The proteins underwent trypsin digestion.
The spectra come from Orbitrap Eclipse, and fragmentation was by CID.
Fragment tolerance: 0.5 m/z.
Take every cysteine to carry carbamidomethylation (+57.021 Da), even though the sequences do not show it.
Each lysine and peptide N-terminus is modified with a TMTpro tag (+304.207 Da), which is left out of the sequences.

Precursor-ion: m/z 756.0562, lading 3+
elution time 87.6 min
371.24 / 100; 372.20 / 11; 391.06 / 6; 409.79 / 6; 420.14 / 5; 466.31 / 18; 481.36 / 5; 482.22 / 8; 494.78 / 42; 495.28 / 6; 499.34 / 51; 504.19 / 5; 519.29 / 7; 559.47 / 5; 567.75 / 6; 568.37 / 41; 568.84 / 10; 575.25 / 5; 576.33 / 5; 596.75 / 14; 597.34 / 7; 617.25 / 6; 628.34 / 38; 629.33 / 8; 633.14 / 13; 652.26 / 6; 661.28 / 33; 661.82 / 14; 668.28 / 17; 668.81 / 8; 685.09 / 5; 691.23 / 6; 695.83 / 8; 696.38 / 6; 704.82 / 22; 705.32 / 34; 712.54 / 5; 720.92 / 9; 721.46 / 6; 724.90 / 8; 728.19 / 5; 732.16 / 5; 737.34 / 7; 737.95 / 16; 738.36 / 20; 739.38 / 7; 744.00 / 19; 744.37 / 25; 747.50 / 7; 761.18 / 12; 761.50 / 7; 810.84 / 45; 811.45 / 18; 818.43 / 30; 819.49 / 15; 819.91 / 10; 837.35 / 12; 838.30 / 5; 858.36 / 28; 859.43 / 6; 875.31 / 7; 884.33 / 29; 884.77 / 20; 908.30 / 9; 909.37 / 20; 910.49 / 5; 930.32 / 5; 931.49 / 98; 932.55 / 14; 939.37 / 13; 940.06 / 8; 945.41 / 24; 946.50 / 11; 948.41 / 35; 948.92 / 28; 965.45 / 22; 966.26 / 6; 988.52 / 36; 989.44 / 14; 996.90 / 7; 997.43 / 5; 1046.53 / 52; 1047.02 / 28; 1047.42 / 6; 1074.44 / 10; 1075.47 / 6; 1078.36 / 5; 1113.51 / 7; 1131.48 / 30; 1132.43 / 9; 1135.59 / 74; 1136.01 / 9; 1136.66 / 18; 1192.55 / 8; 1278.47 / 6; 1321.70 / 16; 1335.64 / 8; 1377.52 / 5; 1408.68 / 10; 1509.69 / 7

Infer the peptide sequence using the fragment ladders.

The 3+ precursor at m/z 756.0562 corresponds to a neutral mass of 2265.147 Da.

Take water plus a proton (19.018) as the start and read the y series from the C-terminus:
y 371.24: +352.22 = a gap (residues unknown)
y 499.34: +128.10 = Q
y 628.34: +129.00 = E
y 858.36: +230.02 = a gap that may be D + D, or E + T, or M + V (this step gives no order)
y 945.41: +87.05 = S
y 1074.44: +129.03 = E
y 1131.48: +57.04 = G
y 1278.47: +146.99 = F
y 1335.64: +57.17 = G
Subtracting the last y ion from MH+: 930.51 = a gap (residues unknown)

b ladder from the N-terminus, baseline proton = 1.007:
b1 420.14: +419.13 = D with the terminal +304.21
b2 519.29: +99.15 = V
b3 576.33: +57.04 = G
b4 705.32: +128.99 = E
b5 818.43: +113.11 = L/I
b6 931.49: +113.06 = L/I
b7 988.52: +57.03 = G
b8 1135.59: +147.07 = F
b9 1192.55: +56.96 = G
b10 1321.70: +129.15 = E
b11 1408.68: +86.98 = S
b12 1509.69: +101.01 = T

Across the two ladders, b 1509.69 to the complement of y 628.34: 129.13 = E

So far the sequence reads DVGELLGFGESTEEQ<352.22>, with masses in place of the unread parts. Any L could be I.

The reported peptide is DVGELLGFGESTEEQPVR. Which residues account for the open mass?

- PVR: calculated 352.222, observed 352.22
The whole peptide comes to 2265.145 Da, against 2265.147 measured.

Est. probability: 99%
Peak labels: 371.24 [y3]; 931.49 [b6]; 1135.59 [b8]; 1046.53 [b17++]; 499.34 [y4]; 810.84 [b13-H2O++]; 494.78 [b7++]; 568.37 [b8++]; 628.34 [y5]; 988.52 [b7]; 948.41 [b15++]; 705.32 [b4]; 661.28 [b10++]; 818.43 [b5]; 1131.48 [y10]; 884.33 [b14++]; 858.36 [y7]; 945.41 [y8]; 704.82 [b11++]; 668.28 [y12++]; 1321.70 [b10]; 819.49 [b5 isotope]; 932.55 [b6 isotope]; 596.75 [b9++]; 989.44 [b7 isotope]; 939.37 [b15-H2O++]; 946.50 [y8 isotope]; 372.20 [y3 isotope]; 1408.68 [b11]; 819.91 [b13++]; 1074.44 [y9]; 1132.43 [y10 isotope]; 1335.64 [y12]; 695.83 [b11-H2O++]; 629.33 [y5 isotope]; 482.22 [y4-NH3]; 724.90 [y13++]; 1192.55 [b9]; 1509.69 [b12]; 1113.51 [y10-H2O]; 519.29 [b2]; 996.90 [b16++]; 859.43 [y7 isotope]; 652.26 [b10-H2O++]; 1278.47 [y11]; 1075.47 [y9 isotope]; 576.33 [b3]; 420.14 [b1]